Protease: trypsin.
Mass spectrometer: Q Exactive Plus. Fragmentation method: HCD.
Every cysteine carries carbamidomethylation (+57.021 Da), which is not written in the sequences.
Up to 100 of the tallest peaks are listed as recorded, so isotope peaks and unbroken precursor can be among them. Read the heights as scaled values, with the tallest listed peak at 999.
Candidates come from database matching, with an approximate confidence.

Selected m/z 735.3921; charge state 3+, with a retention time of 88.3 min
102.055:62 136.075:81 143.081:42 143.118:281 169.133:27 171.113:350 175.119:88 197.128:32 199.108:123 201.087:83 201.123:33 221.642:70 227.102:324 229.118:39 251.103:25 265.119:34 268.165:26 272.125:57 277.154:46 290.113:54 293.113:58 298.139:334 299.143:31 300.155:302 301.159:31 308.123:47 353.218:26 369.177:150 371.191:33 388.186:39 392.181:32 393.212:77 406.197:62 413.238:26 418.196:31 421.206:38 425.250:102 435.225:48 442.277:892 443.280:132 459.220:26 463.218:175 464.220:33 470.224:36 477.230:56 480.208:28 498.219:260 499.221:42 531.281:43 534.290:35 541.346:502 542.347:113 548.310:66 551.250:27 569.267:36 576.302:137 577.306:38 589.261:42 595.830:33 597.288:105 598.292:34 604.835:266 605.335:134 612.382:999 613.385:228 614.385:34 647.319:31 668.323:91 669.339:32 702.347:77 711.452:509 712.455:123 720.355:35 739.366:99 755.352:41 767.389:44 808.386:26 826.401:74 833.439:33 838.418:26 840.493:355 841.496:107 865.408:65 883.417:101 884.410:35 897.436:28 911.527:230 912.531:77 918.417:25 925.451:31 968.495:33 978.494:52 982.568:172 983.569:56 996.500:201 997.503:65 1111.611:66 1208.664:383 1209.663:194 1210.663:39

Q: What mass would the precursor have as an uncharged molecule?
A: 2203.154 Da, found by subtracting 1.00728 from the m/z and multiplying the difference by 3.

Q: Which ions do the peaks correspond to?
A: 612.382 [y6] | 442.277 [y4] | 711.452 [y7] | 541.346 [y5] | 1208.664 [y12] | 840.493 [y8] | 171.113 [b2] | 298.139 [PEA internal] | 227.102 [PE internal] | 300.155 [b3] | 143.118 [a2] | 604.835 [y12++] | 498.219 [PEAAE internal] | 911.527 [y9] | 613.385 [y6 isotope] | 996.500 [b9] | 1209.663 [y12 isotope] | 463.218 [b4] | 982.568 [y10] | 369.177 [PEAA internal] | 576.302 [b5] | 605.335 [y12++ isotope] | 443.280 [y4 isotope] | 712.455 [y7 isotope] | 199.108 [PE-CO internal] | 542.347 [y5 isotope] | 841.496 [y8 isotope] | 597.288 [PEAAEV internal] | 425.250 [y4-NH3] | 883.417 [b8] | 739.366 [b6] | 175.119 [y1] | 201.087 [EA internal] | 136.075 [immonium Y] | 912.531 [y9 isotope] | 826.401 [b7] | 221.642 [y4++] | 548.310 [a5] | 1111.611 [y11] | 997.503 [b9 isotope] | 865.408 [b8-H2O] | 406.197 [EYL internal] | 102.055 [immonium E] | 293.113 [EY internal] | 272.125 [EAA internal] | 983.569 [y10 isotope] | 290.113 [YSG-H2O internal] | 978.494 [b9-H2O] | 435.225 [a4] | 308.123 [YSG internal] | 277.154 [YL internal] | 499.221 [PEAAE internal isotope] | 143.081 [AA internal] | 388.186 [EYL-H2O internal] | 229.118 [VE internal] | 1210.663 [y12 2nd isotope] | 577.306 [b5 isotope] | 421.206 [LYSG internal] | 265.119 [EY-CO internal] | 614.385 [y6 2nd isotope] | 598.292 [PEAAEV internal isotope] | 464.220 [b4 isotope] | 371.191 [AAEV internal] | 201.123 [VE-CO internal] | 595.830 [y12-H2O++] | 197.128 [VP internal] | 392.181 [VEY internal] | 301.159 [b3 isotope] | 299.143 [PEA internal isotope] | 169.133 [VP-CO internal] | 268.165 [GIP internal] | 808.386 [b7-H2O] | 251.103 [YS internal]

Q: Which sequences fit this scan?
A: AVEYLYSGIPEAAEVAVPVAR - 99%

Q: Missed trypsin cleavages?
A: None present.